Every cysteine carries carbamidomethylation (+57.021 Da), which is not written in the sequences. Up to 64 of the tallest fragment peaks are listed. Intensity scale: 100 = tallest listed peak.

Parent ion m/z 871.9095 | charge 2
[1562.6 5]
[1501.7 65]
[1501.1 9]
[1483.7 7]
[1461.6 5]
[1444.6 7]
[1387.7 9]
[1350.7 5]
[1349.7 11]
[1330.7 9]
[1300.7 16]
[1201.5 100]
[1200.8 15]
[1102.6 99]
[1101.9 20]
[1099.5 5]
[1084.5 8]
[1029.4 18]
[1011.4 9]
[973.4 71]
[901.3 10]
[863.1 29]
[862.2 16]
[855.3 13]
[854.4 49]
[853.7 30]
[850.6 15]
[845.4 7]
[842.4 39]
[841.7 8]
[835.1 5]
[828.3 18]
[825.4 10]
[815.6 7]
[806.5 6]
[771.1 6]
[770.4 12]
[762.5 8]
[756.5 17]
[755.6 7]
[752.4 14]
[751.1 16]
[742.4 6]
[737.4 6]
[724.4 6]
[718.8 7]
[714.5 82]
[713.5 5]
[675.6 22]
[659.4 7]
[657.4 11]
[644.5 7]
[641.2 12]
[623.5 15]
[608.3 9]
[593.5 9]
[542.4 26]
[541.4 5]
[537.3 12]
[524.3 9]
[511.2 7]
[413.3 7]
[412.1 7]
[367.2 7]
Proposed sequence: IQGGSVVEMQGDEMTR(+6.02) 0.99
Formula: C63[13C]6H117N21O27S2; Mass error: -1.5 ppm; Share of listed intensity explained: 63%; Cleavages seen: 13 of 15; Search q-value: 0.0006; Protein match: Isocitrate dehydrogenase [NADP] cytoplasmic (Idh1, O88844); Location: 5-20; Organism: Mus musculus; Observed mass: 1741.804 Da
Matched peaks:
| m/z | ion |
|---|---|
| 1201.5 | y10 |
| 1102.6 | y9 |
| 714.5 | y6 |
| 973.4 | y8 |
| 1501.7 | y14 |
| 842.4 | y7 |
| 863.1 | p-H2O^2+ |
| 542.4 | y4 or b6 |
| 1029.4 | b10 |
| 1300.7 | y11 |
| 623.5 | b7-H2O |
| 752.4 | b8-H2O |
| 641.2 | b7 |
| 770.4 | b8 |
| 657.4 | y5 |
| 901.3 | b9 |
| 825.4 | y7-NH3 |
| 1011.4 | b10-H2O |
| 1330.7 | b13 |
| 1387.7 | y12 |
| 524.3 | b6-H2O or y4-H2O |
| 1084.5 | y9-H2O |
| 413.3 | y3 |
| 1483.7 | y14-H2O |
| 815.6 | y15^2+ |
| 806.5 | y15-H2O^2+ |
| 1461.6 | b14 |
| 1562.6 | b15 |

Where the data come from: Species of origin: Mus musculus. Sample conditions: strain: TtT/GF; material: cultured cells; silac mix: vehicle (light) and SB431542 TGFβ receptor I inhibitor (heavy); fraction: fraction 2. enzyme=trypsin. Note that the instrument was LTQ Orbitrap. Fragment m/z values are accurate only to about 0.5.